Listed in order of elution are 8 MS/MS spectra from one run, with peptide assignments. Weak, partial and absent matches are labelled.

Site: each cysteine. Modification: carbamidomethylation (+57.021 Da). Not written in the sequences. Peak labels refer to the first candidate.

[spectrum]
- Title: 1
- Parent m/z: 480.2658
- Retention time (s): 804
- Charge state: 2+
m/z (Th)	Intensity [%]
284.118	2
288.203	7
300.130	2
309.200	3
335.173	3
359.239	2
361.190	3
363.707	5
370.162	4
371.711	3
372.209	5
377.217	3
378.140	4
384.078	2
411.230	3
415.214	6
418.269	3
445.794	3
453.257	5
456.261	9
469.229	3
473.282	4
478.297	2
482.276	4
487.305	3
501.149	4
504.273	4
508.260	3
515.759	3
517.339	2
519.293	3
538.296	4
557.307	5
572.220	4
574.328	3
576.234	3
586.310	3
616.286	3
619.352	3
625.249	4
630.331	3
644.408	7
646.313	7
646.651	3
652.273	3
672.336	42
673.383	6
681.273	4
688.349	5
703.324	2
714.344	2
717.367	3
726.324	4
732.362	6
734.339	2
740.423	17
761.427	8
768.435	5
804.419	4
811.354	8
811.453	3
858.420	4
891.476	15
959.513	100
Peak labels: no assignments
Top candidate: no peptide assigned

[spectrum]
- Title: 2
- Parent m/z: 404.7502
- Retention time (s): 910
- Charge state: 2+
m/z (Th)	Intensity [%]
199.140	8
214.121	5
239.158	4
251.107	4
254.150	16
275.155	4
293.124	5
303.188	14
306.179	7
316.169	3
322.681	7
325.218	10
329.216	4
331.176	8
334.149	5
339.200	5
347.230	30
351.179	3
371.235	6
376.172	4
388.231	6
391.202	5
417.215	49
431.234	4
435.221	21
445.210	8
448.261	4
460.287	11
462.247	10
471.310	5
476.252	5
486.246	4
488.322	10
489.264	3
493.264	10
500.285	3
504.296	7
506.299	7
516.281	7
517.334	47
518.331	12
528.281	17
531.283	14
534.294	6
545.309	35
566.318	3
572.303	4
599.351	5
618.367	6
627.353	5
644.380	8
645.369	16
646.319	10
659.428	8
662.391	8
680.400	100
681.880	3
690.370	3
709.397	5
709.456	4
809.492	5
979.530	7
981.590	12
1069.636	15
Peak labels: 347.230 (y_3+ +TVK); 517.334 (y_5+ +GI); 680.400 (y_6+ +Y); 662.391 (b_6+); 329.216 (y_3-H2O+); 331.176 (b_3-H2O+); 545.309 (b_5-H2O+); 644.380 (b_6-H2O+); 645.369 (b_6-NH3+); 435.221 (internal-YGIT)
Top candidate: KYGITVK
Reliability: 0.55

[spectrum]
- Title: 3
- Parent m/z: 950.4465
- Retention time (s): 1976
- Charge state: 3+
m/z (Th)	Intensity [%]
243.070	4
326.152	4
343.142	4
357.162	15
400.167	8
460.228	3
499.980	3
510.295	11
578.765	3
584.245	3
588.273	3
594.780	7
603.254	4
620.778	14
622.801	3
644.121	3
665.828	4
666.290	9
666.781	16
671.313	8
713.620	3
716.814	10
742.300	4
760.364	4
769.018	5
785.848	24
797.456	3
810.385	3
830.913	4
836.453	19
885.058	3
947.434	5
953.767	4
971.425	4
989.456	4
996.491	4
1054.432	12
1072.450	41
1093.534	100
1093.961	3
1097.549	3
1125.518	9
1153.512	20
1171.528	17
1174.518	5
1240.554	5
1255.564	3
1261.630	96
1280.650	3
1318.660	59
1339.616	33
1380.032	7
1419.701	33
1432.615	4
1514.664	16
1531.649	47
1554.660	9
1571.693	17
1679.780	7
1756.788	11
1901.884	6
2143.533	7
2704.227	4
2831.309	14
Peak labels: no assignments
Top candidate: no confident match

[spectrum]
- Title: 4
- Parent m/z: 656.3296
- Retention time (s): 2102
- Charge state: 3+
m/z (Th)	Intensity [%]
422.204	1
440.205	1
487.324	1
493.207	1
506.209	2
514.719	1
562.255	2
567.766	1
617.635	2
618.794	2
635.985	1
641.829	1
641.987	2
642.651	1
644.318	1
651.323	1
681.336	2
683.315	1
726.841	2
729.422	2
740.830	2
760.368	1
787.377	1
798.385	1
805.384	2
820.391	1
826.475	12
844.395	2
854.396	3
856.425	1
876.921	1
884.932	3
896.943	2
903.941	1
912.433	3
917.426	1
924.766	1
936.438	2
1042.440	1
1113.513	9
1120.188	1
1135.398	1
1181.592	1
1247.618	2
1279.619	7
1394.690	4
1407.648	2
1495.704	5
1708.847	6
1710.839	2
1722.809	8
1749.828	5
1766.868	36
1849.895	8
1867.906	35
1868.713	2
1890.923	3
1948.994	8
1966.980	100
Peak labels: no assignments
Top candidate: not identified

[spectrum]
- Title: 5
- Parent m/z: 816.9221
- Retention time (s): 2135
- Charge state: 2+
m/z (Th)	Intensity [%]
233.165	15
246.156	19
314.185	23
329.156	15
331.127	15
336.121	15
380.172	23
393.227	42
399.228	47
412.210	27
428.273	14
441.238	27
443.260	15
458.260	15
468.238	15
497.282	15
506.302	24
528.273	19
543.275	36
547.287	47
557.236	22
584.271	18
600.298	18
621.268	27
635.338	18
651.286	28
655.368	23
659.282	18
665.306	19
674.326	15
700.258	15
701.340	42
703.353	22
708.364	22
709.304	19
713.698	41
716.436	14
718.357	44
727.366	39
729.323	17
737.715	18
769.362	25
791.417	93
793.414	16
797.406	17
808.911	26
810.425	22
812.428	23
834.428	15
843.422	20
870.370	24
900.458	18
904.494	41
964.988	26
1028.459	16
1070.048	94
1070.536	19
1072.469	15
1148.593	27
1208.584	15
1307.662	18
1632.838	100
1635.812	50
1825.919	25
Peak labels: no assignments
Top candidate: no confident match

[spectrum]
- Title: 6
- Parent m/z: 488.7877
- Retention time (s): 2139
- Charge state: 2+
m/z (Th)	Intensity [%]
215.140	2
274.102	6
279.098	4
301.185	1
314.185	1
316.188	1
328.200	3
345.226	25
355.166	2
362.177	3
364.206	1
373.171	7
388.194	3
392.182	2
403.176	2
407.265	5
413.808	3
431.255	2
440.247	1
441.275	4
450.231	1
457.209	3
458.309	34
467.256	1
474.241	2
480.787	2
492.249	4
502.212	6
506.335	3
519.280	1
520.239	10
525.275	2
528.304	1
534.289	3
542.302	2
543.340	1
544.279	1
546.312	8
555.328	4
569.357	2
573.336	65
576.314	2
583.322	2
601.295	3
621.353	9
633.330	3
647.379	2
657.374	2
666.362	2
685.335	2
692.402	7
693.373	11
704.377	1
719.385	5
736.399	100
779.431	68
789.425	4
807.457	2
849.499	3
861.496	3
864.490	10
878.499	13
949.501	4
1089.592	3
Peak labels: no assignments
Top candidate: not identified
Seems to contain ions of: VVSADVFLK/2 at m/z 489.28, with 407.265 (y_3+); 506.335 (y_4+); 692.402 (y_6+); 779.431 (y_7+); 878.499 (y_8+)

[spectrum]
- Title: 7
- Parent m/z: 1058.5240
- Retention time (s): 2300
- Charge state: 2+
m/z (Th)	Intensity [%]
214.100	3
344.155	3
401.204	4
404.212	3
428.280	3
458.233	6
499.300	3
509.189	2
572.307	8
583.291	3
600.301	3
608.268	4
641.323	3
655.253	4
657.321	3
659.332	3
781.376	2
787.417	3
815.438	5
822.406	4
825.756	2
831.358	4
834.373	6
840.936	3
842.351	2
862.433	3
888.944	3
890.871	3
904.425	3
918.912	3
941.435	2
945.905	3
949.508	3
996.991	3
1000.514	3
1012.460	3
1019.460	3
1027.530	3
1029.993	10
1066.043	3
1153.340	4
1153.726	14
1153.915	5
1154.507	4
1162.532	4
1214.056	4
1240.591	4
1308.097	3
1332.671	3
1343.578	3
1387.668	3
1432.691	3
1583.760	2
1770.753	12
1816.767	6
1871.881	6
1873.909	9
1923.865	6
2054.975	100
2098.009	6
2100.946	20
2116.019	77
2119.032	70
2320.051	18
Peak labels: no assignments
Top candidate: no reliable match

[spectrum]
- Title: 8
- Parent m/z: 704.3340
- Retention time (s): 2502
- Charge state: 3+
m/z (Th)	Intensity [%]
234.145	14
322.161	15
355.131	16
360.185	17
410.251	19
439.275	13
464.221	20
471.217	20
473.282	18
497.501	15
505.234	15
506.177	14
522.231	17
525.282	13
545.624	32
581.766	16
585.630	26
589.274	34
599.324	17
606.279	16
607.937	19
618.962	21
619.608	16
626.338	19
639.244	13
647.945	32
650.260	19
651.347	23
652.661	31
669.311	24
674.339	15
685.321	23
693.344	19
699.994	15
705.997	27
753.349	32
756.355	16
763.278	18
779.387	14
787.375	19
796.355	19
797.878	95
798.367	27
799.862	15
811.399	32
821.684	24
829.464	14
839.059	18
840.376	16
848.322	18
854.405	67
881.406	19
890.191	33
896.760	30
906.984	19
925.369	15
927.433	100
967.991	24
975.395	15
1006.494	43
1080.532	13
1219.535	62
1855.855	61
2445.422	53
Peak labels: 234.145 (y_2+ +SK); 811.399 (y_7+); 581.766 (y_10++ +YGM); 1219.535 (y_11+ +G); 927.433 (y_16++); 779.387 (b_7+)
Top candidate: TGVFLTCLGYGMGNYKDSK
Reliability: 0.85

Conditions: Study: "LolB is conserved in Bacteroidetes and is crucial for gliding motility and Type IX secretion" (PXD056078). Sample from Flavobacterium johnsoniae. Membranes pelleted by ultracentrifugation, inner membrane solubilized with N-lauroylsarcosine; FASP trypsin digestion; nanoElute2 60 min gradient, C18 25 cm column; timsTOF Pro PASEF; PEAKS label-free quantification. Enzyme used for proteolysis: trypsin. For these measurements the instrument was timsTOF Pro.